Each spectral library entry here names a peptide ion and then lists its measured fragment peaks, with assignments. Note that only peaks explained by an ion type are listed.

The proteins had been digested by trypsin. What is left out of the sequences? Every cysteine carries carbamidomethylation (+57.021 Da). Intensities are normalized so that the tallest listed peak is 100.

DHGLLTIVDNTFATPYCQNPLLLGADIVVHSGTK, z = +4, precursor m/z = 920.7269
253.093; 18% (b2)
310.114; 10% (b3)
313.114; 10% (internal DNT-18)
331.124; 6% (internal DNT)
392.214; 13% (y4)
403.141; 7% (internal CQN)
421.154; 12% (internal PYC)
423.199; 17% (b4)
529.273; 30% (y5)
536.283; 20% (b5)
549.212; 12% (internal PYCQ)
581.299; 33% (b11-18^2)
590.304; 31% (b11^2)
619.321; 21% (b6-18)
628.342; 22% (y6)
637.331; 20% (b6)
654.833; 8% (b12-18^2)
663.256; 28% (internal PYCQN)
727.411; 21% (y7)
728.049; 12% (y20^3)
728.389; 22% (y20^3 iso1)
732.406; 32% (b7-18)
750.415; 27% (b7)
760.444; 6% (y15^2)
831.473; 5% (b8-18)
840.493; 14% (y8)
849.484; 35% (b8)
955.523; 18% (y9)
961.512; 9% (y18^2)
964.515; 22% (b9)
1026.560; 15% (y10)
1043.052; 6% (y19^2)
1065.568; 6% (y11-18)
1072.000; 8% (b19-18^2)
1072.501; 12% (b19-17^2)
1078.552; 14% (b10)
1082.557; 7% (y20-18^2)
1083.577; 100% (y11)
1091.570; 74% (y20^2)
1142.094; 23% (y21^2)
1161.591; 25% (b11-18)
1177.607; 12% (y22^2)
1179.603; 26% (b11)
1196.662; 53% (y12)
1309.739; 24% (y13)
1326.670; 5% (b12)
1397.707; 11% (b13)
1480.738; 7% (b14-18)
1481.739; 7% (b14-17)
1519.881; 46% (y15)
1633.926; 11% (y16)
Estimated probability: 99%